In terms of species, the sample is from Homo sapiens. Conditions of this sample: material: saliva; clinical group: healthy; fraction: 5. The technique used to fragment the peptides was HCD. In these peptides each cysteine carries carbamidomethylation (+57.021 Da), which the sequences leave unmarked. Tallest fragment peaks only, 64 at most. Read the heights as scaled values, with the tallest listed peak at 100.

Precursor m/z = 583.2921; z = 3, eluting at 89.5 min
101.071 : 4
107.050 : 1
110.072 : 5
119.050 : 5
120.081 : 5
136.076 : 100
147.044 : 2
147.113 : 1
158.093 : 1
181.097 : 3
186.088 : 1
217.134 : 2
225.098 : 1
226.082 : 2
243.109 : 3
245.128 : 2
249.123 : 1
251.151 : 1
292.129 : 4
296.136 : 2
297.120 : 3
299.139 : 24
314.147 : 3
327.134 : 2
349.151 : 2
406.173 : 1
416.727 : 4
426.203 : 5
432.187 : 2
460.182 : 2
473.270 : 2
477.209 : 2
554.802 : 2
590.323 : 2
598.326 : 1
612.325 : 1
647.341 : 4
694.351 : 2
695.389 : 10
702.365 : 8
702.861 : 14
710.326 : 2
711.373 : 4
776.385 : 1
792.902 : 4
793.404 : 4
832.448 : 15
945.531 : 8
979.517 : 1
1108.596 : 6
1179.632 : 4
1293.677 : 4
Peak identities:
  426.203 y3
  695.389 y5
  832.448 y6
  416.727 y6 2+
  945.531 y7
  473.270 y7 2+
  1108.596 y8
  554.802 y8 2+
  1179.632 y9
  590.323 y9 2+
  1293.677 y10
  647.341 y10 2+
  711.373 y11 2+
  792.902 y12 2+
  327.134 b2
  702.861 y11-NH3 2+
  299.139 a2
  158.093 internal NA-CO
  186.088 internal NA
  217.134 internal PF-CO
  243.109 internal QN
  245.128 internal PF
  251.151 internal LH
  292.129 internal YQ
  314.147 internal QNA
  349.151 internal NAY
  406.173 internal YQN
  477.209 internal YQNA
  101.071 imm. Q
  110.072 imm. H
  120.081 imm. F
  136.076 imm. Y
  793.404 y12 2+ isotope
Candidate: YYQNAYLHLRPFY - secure, 99%
Modified residues: none
Calculated mass: 1746.8518 Da
Bond coverage: 9 of 12
Protein's organism: Homo sapiens
Order not fixed by the main ion series: L9-R10, P11-Y13